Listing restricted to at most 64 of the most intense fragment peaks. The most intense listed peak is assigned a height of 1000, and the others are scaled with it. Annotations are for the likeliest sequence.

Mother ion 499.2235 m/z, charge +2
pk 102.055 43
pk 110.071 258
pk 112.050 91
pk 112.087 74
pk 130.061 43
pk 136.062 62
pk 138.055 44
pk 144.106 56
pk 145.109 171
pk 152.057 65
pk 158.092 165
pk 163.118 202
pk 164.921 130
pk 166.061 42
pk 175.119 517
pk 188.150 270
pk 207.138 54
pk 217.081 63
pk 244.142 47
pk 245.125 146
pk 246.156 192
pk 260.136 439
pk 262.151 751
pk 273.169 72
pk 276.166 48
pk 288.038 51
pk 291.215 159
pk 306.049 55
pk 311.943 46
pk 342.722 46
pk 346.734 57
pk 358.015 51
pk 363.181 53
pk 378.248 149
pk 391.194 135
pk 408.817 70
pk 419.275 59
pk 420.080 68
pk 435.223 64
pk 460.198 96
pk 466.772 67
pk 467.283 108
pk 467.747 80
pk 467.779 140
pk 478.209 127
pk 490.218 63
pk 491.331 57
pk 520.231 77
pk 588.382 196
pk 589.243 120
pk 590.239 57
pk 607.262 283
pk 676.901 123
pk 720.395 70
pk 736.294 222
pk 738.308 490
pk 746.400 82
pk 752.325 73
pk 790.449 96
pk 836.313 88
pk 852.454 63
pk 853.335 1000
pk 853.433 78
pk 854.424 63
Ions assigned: 175.119 -> y1, 262.151 -> y2, 391.194 -> y3, 520.231 -> y4, 738.308 -> y6, 260.136 -> b1, 478.209 -> b3, 736.294 -> b5, 158.092 -> y1-NH3, 244.142 -> y2-H2O, 245.125 -> y2-NH3, 590.239 -> y5-NH3, 460.198 -> b3-H2O, 589.243 -> b4-H2O, 363.181 -> a2, 490.218 -> precursor-H2O++, 217.081 -> int. SE, 102.055 -> imm(E), 112.087 -> imm(R-NH3), 145.109 -> whole tag
Proposed peptide: [+144.1021]-DMSEESR
Posterior probability: 0.99
Modified residues: an iTRAQ 4-plex tag on the N-terminus
Theoretical neutral mass: 996.4304 Da
Bonds covered: 5 of 6
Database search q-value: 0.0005
Neutral mass: 996.432 Da
Residues the ladder does not order: M2-S3

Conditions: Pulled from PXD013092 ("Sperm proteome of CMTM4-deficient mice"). The sample was sourced from Mus musculus. The sample: material: sperm; itraq mix: Cmtm4 knockout and wild type. Digestion was done with trypsin. Spectrometer: Q Exactive.